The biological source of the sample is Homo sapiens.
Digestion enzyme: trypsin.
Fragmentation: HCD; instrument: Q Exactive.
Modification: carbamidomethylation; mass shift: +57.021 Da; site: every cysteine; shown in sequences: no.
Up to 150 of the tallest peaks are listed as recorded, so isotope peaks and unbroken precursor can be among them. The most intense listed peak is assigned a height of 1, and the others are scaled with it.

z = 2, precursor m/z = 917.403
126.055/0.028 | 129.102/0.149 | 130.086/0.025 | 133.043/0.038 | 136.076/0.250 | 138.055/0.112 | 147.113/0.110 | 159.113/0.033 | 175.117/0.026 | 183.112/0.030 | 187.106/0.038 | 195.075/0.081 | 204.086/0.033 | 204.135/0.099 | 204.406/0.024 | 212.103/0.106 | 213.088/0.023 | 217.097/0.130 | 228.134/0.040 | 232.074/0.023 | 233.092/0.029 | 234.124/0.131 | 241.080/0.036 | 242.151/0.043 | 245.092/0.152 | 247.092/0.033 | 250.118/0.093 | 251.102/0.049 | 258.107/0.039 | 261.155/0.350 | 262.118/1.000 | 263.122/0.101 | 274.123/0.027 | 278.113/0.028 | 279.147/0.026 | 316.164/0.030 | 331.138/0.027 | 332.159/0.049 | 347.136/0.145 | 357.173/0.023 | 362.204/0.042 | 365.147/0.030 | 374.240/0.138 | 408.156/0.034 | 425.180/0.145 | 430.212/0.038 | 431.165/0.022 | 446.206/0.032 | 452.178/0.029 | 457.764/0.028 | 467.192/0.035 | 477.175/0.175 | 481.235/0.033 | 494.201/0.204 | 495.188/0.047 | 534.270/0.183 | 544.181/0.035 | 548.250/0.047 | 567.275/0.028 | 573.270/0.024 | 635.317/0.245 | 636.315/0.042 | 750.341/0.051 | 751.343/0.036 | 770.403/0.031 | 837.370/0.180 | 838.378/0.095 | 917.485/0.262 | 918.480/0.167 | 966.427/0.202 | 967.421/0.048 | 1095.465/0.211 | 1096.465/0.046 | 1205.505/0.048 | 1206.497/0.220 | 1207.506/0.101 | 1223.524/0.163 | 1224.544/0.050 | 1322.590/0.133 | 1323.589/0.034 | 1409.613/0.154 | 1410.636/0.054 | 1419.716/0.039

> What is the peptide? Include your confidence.
FNYSVQEESDTCLGGK (prob. 0.99)

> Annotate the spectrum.
129.102: y1-H2O
130.086: y1-NH3
133.043: imm(C(cam))
136.076: imm(Y)
147.113: y1
187.106: y2-NH3
204.135: y2
228.134: int VQ
233.092: int YS-H2O
234.124: a2
245.092: b2-NH3
250.118: int NY-CO
251.102: int YS
258.107: int QE
261.155: y3
262.118: b2
263.122: b2 iso1
274.123: int CL
278.113: int NY
347.136: int NYS-H2O
365.147: int NYS
374.240: y4
408.156: b3-NH3
425.180: b3
494.201: b4-H2O
495.188: b4-NH3
534.270: y5
635.317: y6
636.315: y6 iso1
750.341: y7
751.343: y7 iso1
837.370: y8
838.378: y8 iso1
966.427: y9
1095.465: y10
1096.465: y10 iso1
1205.505: y11-H2O
1206.497: y11-NH3
1207.506: y11-NH3 iso1
1223.524: y11
1322.590: y12
1323.589: y12 iso1
1409.613: y13

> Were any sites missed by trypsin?
No, none.

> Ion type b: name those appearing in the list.
b2 and b3.

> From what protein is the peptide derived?
BRCA2 and CDKN1A-interacting protein (BCCIP, Q9P287), residues 264 to 279.

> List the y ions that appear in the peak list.
y1, y2, y3, y4, y5, y6, y7, y8, y9, y10, y11, y12 and y13.